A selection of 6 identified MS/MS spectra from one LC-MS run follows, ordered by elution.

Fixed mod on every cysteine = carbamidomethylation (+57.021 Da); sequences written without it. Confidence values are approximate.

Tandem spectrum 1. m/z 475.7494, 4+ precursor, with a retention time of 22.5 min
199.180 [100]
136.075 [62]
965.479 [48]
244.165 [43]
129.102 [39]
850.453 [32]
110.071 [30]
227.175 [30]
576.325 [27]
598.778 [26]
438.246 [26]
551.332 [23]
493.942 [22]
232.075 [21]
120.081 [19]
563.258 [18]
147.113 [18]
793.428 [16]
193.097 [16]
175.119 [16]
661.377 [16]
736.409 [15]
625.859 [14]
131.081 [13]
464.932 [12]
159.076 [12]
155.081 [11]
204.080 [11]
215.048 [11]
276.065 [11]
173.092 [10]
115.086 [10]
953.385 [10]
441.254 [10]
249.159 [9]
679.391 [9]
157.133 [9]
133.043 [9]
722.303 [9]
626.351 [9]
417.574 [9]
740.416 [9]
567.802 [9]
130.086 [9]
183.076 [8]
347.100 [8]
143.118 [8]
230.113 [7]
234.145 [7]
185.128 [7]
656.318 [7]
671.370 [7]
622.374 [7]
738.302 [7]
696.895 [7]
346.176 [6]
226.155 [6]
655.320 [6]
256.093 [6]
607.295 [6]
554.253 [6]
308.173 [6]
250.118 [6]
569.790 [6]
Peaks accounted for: y1 (175.119), y10^2+ (576.325), y11^2+ (625.859), y11^3+ (417.574), y12^2+ (661.377), y12^3+ (441.254), y13^2+ (696.895), y13^3+ (464.932), y14^2+ (740.416), y14^3+ (493.942), y16^2+ (850.453), b2-H2O (183.076), a2 (173.092), a3 (230.113), immonium Y (136.075)
First choice: EAGYSAAVGVGQRPPRER
Posterior probability: 0.90
Modifications: none
Chemical formula: C80H130N28O26
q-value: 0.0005
Source protein: IQ motif and SEC7 domain-containing protein 2 (Iqsec2, Q5DU25)
Location: 185-202
Taxon: Mus musculus
Observed mass: 1898.968 Da
Likely co-fragmented peptide: IIACDGGGGALGHPK (3+, m/z 474.91): y1 (147.113), b2 (227.175), y2 (244.165), y4 (438.246), y5 (551.332), y7 (679.391), y8 (736.409), y9 (793.428), y11 (965.479)

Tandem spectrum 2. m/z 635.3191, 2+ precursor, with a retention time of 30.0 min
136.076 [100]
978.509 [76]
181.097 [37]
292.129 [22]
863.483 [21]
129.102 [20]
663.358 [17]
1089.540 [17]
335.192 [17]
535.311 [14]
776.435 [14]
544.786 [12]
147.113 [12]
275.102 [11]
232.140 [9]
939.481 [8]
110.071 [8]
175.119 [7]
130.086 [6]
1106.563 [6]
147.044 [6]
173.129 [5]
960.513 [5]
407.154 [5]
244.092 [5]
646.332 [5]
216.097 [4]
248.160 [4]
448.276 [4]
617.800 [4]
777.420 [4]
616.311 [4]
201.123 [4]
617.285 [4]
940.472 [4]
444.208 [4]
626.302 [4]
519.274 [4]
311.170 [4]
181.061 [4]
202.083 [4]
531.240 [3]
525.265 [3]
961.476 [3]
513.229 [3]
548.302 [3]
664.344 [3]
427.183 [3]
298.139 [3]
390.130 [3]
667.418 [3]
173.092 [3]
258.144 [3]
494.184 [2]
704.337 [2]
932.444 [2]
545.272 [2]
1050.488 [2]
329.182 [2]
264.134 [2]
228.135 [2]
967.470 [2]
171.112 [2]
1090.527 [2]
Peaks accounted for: y1 (147.113), y2 (248.160), y3 (335.192), y4 (448.276), y5 (535.311), y8 (863.483), y9 (978.509), y10 (1106.563), b2 (292.129), b3 (407.154), b4 (494.184), y1-H2O (129.102), y1-NH3 (130.086), y9-NH3 (961.476), y10-NH3 (1089.540), y10-H2O^2+ (544.786), y10-NH3^2+ (545.272), b2-NH3 (275.102), b3-NH3 (390.130), a2 (264.134), int SL-CO (173.129), int SL (201.123), int QS (216.097), int QD (244.092), int SLQ-H2O (311.170), int SLQ (329.182), int QDSL (444.208), immonium Y (136.076)
First choice: YQDSLQSISTK
Posterior probability: 0.99
Modifications: none
Chemical formula: C54H88N14O21
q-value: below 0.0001
Observed mass: 1268.624 Da

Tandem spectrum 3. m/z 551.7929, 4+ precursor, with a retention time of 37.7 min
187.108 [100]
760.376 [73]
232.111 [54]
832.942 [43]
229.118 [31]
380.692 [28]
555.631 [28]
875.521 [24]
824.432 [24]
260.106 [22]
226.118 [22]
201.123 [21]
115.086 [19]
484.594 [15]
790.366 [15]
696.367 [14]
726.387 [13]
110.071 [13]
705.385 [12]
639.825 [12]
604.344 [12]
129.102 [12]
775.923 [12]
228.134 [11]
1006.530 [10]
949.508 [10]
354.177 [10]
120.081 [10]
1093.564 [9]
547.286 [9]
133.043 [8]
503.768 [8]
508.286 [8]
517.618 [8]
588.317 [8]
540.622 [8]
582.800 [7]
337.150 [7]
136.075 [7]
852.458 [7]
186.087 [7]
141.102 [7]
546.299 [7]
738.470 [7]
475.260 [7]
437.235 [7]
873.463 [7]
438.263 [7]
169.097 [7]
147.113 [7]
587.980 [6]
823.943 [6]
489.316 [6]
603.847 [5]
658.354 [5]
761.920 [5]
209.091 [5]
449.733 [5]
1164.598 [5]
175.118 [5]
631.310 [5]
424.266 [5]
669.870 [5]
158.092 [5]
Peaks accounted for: y2 (187.108), b8 (875.521), b8^2+ (438.263), b11^2+ (603.847), b13^2+ (726.387), b13^3+ (484.594), b14^2+ (775.923), b14^3+ (517.618), b15^2+ (832.942), b15^3+ (555.631), b16^3+ (587.980), y2-H2O (169.097), b15-H2O^2+ (823.943), b15-NH3^2+ (824.432), precursor-H2O^4+ (547.286), int PQQ (354.177), immonium H (110.071), b16^3+ isotope (588.317)
First choice: QRIGLLGHPPHMNVNPQQPA
Posterior probability: 0.90
Modifications: none
Chemical formula: C96H154N32O26S
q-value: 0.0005
Observed mass: 2203.142 Da
Likely co-fragmented peptide: CVINASGPFTDSVRK (3+, m/z 550.95): y1 (147.113), b2 (260.106), y4 (489.316), y5 (604.344), y6 (705.385), y7 (852.458), y8 (949.508), y9 (1006.530), y10 (1093.564), y11 (1164.598)

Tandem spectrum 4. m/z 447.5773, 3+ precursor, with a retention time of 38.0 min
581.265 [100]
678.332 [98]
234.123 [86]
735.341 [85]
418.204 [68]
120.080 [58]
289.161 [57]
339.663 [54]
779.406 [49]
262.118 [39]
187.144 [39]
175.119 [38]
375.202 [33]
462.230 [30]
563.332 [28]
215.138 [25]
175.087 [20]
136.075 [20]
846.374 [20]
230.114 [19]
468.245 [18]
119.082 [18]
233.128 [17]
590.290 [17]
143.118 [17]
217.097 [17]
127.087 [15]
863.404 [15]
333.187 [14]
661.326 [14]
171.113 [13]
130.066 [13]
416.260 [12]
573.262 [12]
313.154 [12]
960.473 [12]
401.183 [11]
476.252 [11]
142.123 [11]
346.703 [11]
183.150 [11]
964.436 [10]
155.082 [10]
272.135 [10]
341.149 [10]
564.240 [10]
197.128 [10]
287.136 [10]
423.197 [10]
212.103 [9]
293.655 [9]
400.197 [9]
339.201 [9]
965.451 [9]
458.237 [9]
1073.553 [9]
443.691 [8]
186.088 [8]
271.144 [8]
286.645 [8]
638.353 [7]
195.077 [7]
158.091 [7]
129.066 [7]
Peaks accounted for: y1 (175.119), y3 (333.187), y4 (462.230), y5 (590.290), y9 (960.473), y10 (1073.553), b2 (171.113), b7 (638.353), y1-NH3 (158.091), y5-NH3 (573.262), y5-H2O^2+ (286.645), y5-NH3^2+ (287.136), a2 (143.118)
First choice: VAPLGAELQESAR
Posterior probability: 0.90
Modifications: none
Chemical formula: C57H97N17O20
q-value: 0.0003
Source protein: Apolipoprotein A-I (Apoa1, Q00623)
Location: 142-154
Taxon: Mus musculus
Observed mass: 1339.710 Da
Likely co-fragmented peptide: NFITQGPYENR (3+, m/z 446.89): b2 (262.118), y2 (289.161), b3 (375.202), y3 (418.204), b4 (476.252), y4 (581.265), b6 (661.326), y6 (735.341), y7 (863.404)

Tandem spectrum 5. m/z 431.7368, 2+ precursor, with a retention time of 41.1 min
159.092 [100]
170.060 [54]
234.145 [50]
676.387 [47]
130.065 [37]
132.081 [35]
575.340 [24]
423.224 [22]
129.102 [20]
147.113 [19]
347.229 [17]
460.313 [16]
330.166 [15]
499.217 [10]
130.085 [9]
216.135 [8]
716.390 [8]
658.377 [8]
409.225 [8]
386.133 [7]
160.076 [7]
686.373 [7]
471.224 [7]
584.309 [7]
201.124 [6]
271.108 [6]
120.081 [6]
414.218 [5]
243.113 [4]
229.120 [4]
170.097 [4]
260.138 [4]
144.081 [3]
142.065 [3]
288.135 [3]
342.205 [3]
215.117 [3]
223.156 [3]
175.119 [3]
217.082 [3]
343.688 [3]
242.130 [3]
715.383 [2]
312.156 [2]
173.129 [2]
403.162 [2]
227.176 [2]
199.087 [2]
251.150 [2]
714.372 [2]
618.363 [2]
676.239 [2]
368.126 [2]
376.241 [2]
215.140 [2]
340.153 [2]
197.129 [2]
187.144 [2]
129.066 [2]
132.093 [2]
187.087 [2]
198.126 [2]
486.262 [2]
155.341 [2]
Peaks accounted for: y1 (147.113), y2 (234.145), y3 (347.229), y4 (460.313), y5 (575.340), y6 (676.387), b2 (288.135), b3 (403.162), y1-H2O (129.102), y1-NH3 (130.085), y2-H2O (216.135), y6-H2O (658.377), a2 (260.138), precursor-NH3^2+ (423.224), int LS-CO (173.129), int LS (201.124), int TD (217.082), int LL (227.176), int DL (229.120), int TDL-H2O (312.156), int TDL (330.166), int DLL (342.205), immonium W (159.092)
First choice: WTDLLSK
Posterior probability: 0.99
Modifications: none
Chemical formula: C40H63N9O12
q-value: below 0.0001
Source protein: Microtubule-actin cross-linking factor 1, isoforms 6/7 (Macf1, Q69ZZ9)
Location: 1247-1253
Taxon: Mus musculus
Observed mass: 861.459 Da

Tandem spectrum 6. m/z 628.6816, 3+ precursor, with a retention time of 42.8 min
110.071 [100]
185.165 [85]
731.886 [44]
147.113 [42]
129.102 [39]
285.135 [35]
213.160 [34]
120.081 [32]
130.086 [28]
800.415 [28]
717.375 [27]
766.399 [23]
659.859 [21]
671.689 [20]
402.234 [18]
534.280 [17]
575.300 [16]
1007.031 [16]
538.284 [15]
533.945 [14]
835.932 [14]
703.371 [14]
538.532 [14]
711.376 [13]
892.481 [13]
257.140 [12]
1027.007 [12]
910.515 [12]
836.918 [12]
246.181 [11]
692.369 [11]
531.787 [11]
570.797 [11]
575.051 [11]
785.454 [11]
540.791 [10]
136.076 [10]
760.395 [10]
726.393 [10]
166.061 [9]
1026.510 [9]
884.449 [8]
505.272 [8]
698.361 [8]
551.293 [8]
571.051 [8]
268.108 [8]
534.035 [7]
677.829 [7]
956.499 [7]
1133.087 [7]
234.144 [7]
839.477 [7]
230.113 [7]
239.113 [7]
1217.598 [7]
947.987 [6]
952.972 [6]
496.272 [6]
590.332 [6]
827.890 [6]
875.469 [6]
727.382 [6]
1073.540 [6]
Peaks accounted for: y1 (147.113), y2 (234.144), y4 (402.234), b7 (785.454), b9^2+ (505.272), b10^2+ (540.791), b11^2+ (590.332), b13^2+ (692.369), y1-H2O (129.102), y1-NH3 (130.086), b9-H2O^2+ (496.272), b10-H2O^2+ (531.787), immonium H (110.071), immonium F (120.081)
First choice: RILSDVTHSAVFGVPASK
Posterior probability: 0.90
Modifications: none
Chemical formula: C84H138N24O25
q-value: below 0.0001
Observed mass: 1883.023 Da

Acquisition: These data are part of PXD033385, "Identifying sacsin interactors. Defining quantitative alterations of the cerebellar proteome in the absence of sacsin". Species listed for the study: Homo sapiens and Mus musculus. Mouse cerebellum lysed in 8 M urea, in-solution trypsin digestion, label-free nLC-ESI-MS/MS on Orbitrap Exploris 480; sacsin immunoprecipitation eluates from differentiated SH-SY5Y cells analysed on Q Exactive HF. Sample details: strain: C57BL/6; material: cerebellum; genotype: wild type; extract: whole tissue lysate (8 M urea); method: Orbitrap Exploris 480. The sample was digested using trypsin. The fragments were produced by HCD.